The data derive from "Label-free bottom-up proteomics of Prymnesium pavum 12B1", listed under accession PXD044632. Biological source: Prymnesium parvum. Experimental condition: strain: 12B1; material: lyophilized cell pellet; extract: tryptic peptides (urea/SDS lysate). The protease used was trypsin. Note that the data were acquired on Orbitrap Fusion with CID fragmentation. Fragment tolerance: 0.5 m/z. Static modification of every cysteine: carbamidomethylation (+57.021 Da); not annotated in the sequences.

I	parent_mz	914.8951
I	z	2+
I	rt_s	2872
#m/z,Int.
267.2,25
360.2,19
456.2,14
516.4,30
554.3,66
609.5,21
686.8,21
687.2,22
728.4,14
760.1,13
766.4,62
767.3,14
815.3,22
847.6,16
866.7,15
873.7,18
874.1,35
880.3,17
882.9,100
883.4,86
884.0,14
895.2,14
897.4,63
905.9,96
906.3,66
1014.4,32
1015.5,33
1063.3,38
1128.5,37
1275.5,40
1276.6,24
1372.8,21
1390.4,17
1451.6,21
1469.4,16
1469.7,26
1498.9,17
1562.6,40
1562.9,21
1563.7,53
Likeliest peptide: HETADM(+15.99)NTFSYGVANR [high]
Mods: oxidation on M6
Elemental formula: C76H113N23O28S
Error: -4.9 ppm
Protein match: Glutamine synthetase (AB1Y20_018970, A0AB34JR10)
Location: 325-340
Annotated peaks: 360.2 [y3]; 516.4 [y5]; 766.4 [y7]; 1014.4 [y9]; 1128.5 [y10]; 1275.5 [y11]; 1390.4 [y12]; 1562.6 [y14]; 267.2 [b2]; 554.3 [b5]; 815.3 [b7]; 1063.3 [b9]; 1469.7 [b13]; 686.8 [y12-H2O²⁺]; 1451.6 [b13-H2O]; 905.9 [p-H2O²⁺]; 767.3 [y7 iso1]; 1276.6 [y11 iso1]